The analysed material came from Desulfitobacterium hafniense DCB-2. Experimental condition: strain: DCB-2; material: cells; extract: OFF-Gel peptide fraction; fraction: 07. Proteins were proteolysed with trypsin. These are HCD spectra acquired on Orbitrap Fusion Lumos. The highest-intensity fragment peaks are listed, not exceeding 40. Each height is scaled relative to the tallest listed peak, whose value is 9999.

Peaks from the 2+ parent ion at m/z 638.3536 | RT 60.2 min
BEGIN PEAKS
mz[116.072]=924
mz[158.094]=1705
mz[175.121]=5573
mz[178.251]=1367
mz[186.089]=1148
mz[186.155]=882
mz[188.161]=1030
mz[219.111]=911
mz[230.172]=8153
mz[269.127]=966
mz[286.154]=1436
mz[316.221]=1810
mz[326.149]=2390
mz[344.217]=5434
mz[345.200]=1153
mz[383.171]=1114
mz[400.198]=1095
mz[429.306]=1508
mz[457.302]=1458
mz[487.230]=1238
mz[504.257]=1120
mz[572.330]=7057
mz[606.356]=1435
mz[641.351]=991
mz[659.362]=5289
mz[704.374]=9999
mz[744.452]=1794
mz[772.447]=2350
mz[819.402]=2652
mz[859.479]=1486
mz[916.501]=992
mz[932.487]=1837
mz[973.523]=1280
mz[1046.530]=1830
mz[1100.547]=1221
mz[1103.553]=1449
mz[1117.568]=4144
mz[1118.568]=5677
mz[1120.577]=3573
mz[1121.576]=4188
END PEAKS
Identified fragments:
y1-NH3	158.094
y1	175.121
internal-GQ	186.089
cleaved tag	230.172
y2-NH3	286.154
a1	316.221
b1	344.217
y4-NH3	400.198
a2	429.306
b2	457.302
y5-NH3	487.230
y5	504.257
b3	572.330
b4-H2O	641.351
b4	659.362
y7	704.374
a5	744.452
b5	772.447
y8	819.402
b6	859.479
b7	916.501
y9	932.487
b8	973.523
Top hit: [TMT6plex]-NIDSLSGGQR
Certainty: 0.99
Close rivals: none
Mods: a TMT 6/10/11-plex tag on the N-terminus
Molecular formula: C49[13C]4H91N16[15N]O19
Matched intensity: 66%
Backbone bonds with an ion: 9 of 9
Neutral mass: 1274.693 Da
Order not shown by the fragments: none